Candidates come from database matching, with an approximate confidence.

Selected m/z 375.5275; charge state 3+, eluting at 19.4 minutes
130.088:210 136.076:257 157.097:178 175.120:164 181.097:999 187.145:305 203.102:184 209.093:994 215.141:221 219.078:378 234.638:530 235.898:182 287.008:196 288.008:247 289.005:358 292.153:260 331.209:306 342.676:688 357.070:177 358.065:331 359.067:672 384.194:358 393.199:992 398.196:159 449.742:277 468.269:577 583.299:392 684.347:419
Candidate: EPLTTDHGVR - confident
Modified residues: none
Chemical formula: C47H77N15O17
Matched intensity: 62%
Backbone bonds with an ion: 7 of 9
Taxon: Aspergillus oryzae
Neutral mass: 1123.561 Da
Residues whose order the peaks leave open: E1-P2, G8-V9
Peak identities:
175.120	y1
331.209	y3
468.269	y4
234.638	y4^2+
583.299	y5
292.153	y5^2+
684.347	y6
342.676	y6^2+
393.199	y7^2+
449.742	y8^2+
384.194	y7-18^2+
209.093	b2-18
157.097	internal GV
187.145	internal LT-28
203.102	internal TT
215.141	internal LT

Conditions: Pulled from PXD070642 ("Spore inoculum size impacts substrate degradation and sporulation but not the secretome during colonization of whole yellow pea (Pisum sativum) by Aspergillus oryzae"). The study covers Lathyrus oleraceus and Aspergillus oryzae RIB40. Aqueous extracts of colonized peas; SDC lysis, TCEP/CAA reduction-alkylation, Lys-C/trypsin digestion, C18 cleanup; nanoLC C18 85 min gradient, Orbitrap Exploris 480 DDA HCD, technical triplicates. Conditions of this sample: material: aqueous extract of colonized pea; time: 7 days; medium: whole yellow pea (solid-state fermentation). Protein cleavage by trypsin. Acquisition instrument: Orbitrap Exploris 480.